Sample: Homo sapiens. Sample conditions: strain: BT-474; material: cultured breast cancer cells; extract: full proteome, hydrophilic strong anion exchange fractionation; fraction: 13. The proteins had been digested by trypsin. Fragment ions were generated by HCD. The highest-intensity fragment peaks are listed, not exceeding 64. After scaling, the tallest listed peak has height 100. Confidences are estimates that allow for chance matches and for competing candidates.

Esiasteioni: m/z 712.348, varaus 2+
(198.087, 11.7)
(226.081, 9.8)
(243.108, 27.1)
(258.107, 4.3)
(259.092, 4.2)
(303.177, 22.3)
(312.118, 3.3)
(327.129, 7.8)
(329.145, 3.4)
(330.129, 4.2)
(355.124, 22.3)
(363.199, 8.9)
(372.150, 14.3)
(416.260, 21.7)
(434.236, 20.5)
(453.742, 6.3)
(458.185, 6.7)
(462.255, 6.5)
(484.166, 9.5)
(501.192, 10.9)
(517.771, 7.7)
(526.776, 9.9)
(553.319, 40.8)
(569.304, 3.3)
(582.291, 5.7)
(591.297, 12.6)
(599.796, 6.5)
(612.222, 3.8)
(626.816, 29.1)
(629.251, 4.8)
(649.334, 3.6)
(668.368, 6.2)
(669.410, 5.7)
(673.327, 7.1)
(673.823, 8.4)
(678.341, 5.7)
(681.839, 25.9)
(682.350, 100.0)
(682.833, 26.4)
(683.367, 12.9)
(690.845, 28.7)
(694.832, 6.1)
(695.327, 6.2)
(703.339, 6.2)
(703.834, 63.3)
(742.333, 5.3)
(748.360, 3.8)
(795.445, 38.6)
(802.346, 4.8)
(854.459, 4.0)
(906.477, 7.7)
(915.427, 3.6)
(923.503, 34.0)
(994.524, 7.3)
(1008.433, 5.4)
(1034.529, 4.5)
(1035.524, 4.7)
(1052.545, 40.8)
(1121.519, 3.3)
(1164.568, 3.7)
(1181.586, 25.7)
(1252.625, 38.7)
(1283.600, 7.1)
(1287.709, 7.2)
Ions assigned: y2 +QR = 303.177 | y3 +L = 416.260 | y4 +H = 553.319 | y6 +IE = 795.445 | y7 +Q = 923.503 | y7++ = 462.255 | y8 +E = 1052.545 | y8++ = 526.776 | y9 +E = 1181.586 | y9++ = 591.297 | y10 +A = 1252.625 | y10++ = 626.816 | b2 +[Carbamyl]-QA = 243.108 | b3 +E = 372.150 | b4 +E = 501.192 | b5 +Q = 629.251 | b6 +I = 742.333 | b8 +EH = 1008.433 | b9 +L = 1121.519 | y7-NH3 = 906.477 | y7-NH3++ = 453.742 | y8-H2O = 1034.529 | y8-NH3 = 1035.524 | y8-H2O++ = 517.771 | y9-NH3 = 1164.568 | y9-H2O++ = 582.291 | b2-NH3 = 226.081 | b3-NH3 = 355.124 | b4-NH3 = 484.166 | b5-NH3 = 612.222 | p-H2O++ = 703.339 | p-NH3++ = 703.834 | internal EQ = 258.107 | internal EE = 259.092 | internal AEE-H2O = 312.118 | internal AEE = 330.129 | internal AEEQ = 458.185
Peptide: [Carbamyl]-QAEEQIEHLQR - 99%
Formula: C58H94N20O22; Protein: E3 ubiquitin-protein ligase BRE1B (RNF40, O75150); Precursor neutral mass: 1422.681 Da